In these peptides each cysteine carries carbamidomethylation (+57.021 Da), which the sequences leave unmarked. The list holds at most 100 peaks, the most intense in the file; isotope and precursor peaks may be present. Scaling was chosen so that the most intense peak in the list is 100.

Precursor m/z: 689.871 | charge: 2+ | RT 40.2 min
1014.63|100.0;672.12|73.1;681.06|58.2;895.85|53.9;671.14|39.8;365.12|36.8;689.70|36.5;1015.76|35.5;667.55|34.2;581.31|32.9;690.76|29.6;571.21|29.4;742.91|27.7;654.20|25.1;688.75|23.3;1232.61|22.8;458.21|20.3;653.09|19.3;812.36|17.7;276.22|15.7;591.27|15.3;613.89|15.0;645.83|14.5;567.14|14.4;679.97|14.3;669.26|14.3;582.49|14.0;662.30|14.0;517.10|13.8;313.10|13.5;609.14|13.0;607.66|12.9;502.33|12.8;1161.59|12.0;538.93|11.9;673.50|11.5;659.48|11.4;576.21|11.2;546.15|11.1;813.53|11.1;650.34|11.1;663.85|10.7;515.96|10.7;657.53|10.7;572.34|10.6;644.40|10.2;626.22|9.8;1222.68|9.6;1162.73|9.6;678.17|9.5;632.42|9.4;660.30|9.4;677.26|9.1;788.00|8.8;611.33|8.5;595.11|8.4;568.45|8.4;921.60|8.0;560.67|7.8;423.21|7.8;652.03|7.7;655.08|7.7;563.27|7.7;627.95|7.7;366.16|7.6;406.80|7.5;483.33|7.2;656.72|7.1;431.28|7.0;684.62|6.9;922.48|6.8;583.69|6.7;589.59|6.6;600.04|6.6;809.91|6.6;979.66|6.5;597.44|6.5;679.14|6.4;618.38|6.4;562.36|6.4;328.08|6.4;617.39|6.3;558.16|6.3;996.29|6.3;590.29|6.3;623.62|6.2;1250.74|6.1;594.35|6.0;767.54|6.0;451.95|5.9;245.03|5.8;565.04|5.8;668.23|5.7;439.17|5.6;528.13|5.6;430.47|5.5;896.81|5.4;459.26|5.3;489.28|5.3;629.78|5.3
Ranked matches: {"RTAELIQSDFAK": "very strong, 99%"}
Calculated monoisotopic mass: 1377.7252 Da
Explained intensity: 32%
Backbone bonds with an ion: 7 of 11
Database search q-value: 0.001
Observed mass: 1377.727 Da
Labelled peaks: 365.12: y3, 366.16: y3 13C, 458.21: b4, 459.26: b4 13C, 567.14: y5, 571.21: b5, 572.34: b5 13C, 581.31: b10²⁺, 677.26: y6-H2O, 678.17: y6-NH3, 681.06: p-H2O²⁺, 812.36: b7, 813.53: b7 13C, 921.60: y8, 996.29: b9-H2O, 1014.63: b9, 1015.76: b9 13C, 1161.59: b10, 1162.73: b10 13C, 1222.68: y11, 1232.61: b11

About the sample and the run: Enzyme: trypsin. Recorded on LTQ Orbitrap Elite. Fragment masses are of low resolution, good to about 0.5 m/z.